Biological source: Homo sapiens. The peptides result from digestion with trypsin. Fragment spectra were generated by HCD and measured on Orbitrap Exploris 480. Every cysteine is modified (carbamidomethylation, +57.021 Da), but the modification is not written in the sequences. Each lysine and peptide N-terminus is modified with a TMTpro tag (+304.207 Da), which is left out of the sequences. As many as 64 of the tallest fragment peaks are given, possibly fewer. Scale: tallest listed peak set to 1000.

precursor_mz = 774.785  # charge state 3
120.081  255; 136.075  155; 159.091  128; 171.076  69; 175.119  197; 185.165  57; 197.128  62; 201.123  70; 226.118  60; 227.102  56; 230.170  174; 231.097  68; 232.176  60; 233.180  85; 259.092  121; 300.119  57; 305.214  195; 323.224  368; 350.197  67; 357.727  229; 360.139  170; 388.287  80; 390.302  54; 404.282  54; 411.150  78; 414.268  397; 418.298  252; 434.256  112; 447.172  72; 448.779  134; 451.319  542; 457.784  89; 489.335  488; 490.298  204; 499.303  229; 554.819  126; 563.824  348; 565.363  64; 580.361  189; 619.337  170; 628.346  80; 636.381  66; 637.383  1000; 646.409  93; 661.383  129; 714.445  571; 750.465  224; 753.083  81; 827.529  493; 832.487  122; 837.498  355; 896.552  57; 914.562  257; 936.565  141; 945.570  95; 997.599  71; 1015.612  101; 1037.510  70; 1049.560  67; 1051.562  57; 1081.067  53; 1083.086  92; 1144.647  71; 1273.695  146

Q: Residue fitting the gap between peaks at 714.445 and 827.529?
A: The interval measures 113.084 and matches leucine or isoleucine (L/I), residue mass 113.084.

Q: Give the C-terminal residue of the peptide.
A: Lysine, written K.

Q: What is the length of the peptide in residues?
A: Its length is 16 residues.

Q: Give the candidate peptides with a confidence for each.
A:
- IAPQLSTEELVSLGEK: very strong

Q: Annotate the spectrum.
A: 201.123 -> internal-LS, 226.118 -> internal-PQ, 231.097 -> internal-TE, 259.092 -> internal-EE, 305.214 -> whole tag, 360.139 -> internal-TEE, 390.302 -> a1, 418.298 -> b1, 447.172 -> internal-STEE, 451.319 -> y1, 489.335 -> b2, 580.361 -> y2, 637.383 -> y3, 714.445 -> b4, 750.465 -> y4, 827.529 -> b5, 837.498 -> y5, 896.552 -> b6-H2O, 914.562 -> b6, 936.565 -> y6, 997.599 -> b7-H2O, 1015.612 -> b7, 1144.647 -> b8, 1273.695 -> b9

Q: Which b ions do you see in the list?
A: b1, b2, b4, b5, b6, b7, b8 and b9.